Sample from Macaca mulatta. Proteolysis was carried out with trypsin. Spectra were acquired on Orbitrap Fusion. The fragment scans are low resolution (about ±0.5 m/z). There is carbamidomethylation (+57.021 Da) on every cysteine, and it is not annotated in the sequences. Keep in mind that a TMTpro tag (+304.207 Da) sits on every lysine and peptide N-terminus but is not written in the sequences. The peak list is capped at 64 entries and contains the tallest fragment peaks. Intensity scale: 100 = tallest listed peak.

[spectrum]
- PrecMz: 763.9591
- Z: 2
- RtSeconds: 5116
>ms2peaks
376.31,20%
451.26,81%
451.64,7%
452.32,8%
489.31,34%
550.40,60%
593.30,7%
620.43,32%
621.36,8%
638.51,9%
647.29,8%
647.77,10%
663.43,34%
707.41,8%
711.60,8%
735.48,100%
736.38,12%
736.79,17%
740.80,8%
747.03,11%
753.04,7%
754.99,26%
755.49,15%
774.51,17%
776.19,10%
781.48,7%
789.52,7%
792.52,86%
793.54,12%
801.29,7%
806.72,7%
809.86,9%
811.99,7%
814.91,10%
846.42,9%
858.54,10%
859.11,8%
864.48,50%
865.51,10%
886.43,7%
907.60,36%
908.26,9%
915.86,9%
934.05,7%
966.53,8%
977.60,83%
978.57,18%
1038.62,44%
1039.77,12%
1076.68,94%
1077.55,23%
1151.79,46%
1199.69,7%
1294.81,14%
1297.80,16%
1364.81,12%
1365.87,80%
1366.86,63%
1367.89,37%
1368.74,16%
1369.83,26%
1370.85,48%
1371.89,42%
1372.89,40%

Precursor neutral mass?
1525.904 Da, the result of (m/z minus 1.00728) times 2.

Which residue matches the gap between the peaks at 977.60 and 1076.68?
The distance between the peaks is 99.08, which fits the residue mass of valine (V), 99.07.

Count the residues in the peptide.
8 residues long.

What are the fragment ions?
451.26 y1 +K | 550.40 y2 +V | 663.43 y3 +I | 792.52 y4 +E | 907.60 y5 +D | 1038.62 y6 +M | 1151.79 y7 +L | 376.31 b1 +A | 489.31 b2 +L | 620.43 b3 +M | 735.48 b4 +D | 864.48 b5 +E | 977.60 b6 +I | 1076.68 b7 +V | 774.51 y4-H2O | 846.42 b5-H2O | 707.41 a4 | 754.99 precursor-H2O++ | 621.36 b3 isotope | 736.38 b4 isotope | 793.54 y4 isotope | 865.51 b5 isotope | 978.57 b6 isotope | 1039.77 y6 isotope | 1077.55 b7 isotope

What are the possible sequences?
1. ALMDEIVK, near certain

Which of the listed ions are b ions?
b1, b2, b3, b4, b5, b6 and b7.